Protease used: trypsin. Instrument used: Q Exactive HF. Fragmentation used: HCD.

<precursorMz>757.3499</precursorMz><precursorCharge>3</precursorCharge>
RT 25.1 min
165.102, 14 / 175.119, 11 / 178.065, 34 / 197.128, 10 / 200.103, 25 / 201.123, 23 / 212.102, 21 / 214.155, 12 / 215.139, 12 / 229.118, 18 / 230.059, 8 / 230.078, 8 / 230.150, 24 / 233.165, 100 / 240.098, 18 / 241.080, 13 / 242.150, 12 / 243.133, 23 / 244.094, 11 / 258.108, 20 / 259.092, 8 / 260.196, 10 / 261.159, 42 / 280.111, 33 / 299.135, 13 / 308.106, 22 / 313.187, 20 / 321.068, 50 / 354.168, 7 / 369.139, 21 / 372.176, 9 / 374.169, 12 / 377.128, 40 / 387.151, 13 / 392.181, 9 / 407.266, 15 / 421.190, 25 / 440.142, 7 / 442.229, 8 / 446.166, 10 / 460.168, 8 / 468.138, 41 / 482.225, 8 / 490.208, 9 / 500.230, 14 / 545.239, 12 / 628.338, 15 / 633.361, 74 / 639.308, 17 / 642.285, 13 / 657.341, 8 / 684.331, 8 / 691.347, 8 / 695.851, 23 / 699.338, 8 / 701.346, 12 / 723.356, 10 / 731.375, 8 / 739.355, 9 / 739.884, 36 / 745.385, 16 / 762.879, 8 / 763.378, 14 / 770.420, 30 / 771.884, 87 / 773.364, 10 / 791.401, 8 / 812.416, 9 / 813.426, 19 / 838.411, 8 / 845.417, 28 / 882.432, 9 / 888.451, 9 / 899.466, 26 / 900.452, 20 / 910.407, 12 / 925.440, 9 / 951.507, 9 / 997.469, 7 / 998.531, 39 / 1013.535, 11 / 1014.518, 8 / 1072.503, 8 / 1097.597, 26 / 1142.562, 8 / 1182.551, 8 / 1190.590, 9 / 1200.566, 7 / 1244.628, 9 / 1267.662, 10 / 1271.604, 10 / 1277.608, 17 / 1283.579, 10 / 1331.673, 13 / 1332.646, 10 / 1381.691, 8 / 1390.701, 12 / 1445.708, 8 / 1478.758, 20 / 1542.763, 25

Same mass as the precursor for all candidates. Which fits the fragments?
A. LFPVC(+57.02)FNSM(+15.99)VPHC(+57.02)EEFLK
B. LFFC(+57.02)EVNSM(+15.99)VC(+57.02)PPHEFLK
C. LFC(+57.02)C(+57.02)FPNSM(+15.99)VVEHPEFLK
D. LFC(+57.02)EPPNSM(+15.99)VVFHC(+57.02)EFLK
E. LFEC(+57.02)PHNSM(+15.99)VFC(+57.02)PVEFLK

C
The b and y ions that match come to 3 for A, 5 for B, 17 for C, 5 for D and 3 for E.

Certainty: very high
Peak identities: 233.17 -> a2, 260.20 -> y2, 261.16 -> b2, 299.14 -> int(PNS), 374.17 -> int(PEF), 407.27 -> y3, 421.19 -> b3, 468.14 -> int(FC(+57.02)C(+57.02)), 545.24 -> int(PNSM(+15.99)V), 633.36 -> y5, 723.36 -> y12++, 739.88 -> y13-CH4SO++, 762.88 -> y13-H2O++, 763.38 -> y13-NH3++, 770.42 -> y6, 771.88 -> y13++, 845.42 -> y14++, 882.43 -> y7-NH3, 899.47 -> y7, 925.44 -> y15++, 998.53 -> y8, 1097.60 -> y9, 1244.63 -> y10, 1267.66 -> y11-CH4SO, 1331.67 -> y11, 1445.71 -> y12, 1478.76 -> y13-CH4SO, 1542.76 -> y13